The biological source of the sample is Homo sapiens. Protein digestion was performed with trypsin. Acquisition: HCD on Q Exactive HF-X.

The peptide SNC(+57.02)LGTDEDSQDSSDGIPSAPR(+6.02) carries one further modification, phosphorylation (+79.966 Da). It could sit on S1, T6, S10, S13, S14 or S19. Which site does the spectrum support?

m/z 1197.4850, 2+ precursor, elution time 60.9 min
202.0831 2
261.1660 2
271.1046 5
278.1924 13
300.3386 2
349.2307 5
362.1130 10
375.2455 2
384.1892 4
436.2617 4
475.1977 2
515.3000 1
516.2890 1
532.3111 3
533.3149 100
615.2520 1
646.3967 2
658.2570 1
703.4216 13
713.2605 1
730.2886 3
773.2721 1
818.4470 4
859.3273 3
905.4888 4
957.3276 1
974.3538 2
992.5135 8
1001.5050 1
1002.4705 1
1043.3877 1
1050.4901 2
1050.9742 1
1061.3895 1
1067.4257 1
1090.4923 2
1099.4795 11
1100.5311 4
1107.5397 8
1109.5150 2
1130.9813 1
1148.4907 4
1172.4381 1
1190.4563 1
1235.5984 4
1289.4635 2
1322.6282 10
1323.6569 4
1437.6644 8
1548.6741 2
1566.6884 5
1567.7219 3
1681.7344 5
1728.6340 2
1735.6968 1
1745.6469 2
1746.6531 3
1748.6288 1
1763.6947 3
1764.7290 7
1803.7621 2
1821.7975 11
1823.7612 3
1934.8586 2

For y13 at 1322.6282, y14 at 1437.6644 and y16 at 1681.7344, T6 gives a match and placement on S10 gives none. Agreement with b2 at 202.0831, b3 at 362.1130 and b4 at 475.1977 is found for T6 but not for S1. A modification at T6 accounts for y11 at 1107.5397, y13 at 1322.6282 and y14 at 1437.6644, whereas one at S13 does not. It sits on T6: SNC(+57.02)LGT(+79.97)DEDSQDSSDGIPSAPR(+6.02).

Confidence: 0.99
Identified fragments: b2 (202.08), y2-NH3 (261.17), y2 (278.19), y3 (349.23), b3 (362.11), y4 (436.26), b4 (475.20), y5-H2O (515.30), y5-NH3 (516.29), y5 (533.31), b6-H3PO4 (615.25), y6 (646.40), y7 (703.42), b7-H3PO4 (730.29), y8 (818.45), b8-H3PO4 (859.33), y9 (905.49), b9-H3PO4 (974.35), y10 (992.51), b10-H3PO4 (1061.39), y11 (1107.54), precursor-H3PO4^2 (1148.49), y12 (1235.60), y13 (1322.63), y14 (1437.66), y15 (1566.69), y16 (1681.73), y18-H3PO4 (1821.80), y19-H3PO4 (1934.86)